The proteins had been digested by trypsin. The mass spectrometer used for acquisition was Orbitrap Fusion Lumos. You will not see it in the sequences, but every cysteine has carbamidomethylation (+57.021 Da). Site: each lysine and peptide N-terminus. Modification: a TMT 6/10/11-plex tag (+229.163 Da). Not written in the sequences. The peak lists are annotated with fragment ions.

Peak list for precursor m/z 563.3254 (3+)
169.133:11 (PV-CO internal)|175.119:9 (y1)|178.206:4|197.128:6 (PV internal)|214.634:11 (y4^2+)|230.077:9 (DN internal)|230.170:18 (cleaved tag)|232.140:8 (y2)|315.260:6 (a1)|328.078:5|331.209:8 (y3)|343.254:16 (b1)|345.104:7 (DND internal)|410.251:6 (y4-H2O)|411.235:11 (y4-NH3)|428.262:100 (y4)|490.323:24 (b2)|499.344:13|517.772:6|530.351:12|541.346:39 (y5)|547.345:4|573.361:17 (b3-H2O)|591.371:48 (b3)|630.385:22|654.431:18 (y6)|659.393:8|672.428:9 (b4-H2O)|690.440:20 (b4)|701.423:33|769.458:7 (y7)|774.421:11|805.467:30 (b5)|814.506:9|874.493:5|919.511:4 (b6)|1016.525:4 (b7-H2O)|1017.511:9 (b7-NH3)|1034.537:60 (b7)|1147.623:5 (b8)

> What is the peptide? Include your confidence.
IFTVDNDLLPVGR
Est. probability: 99%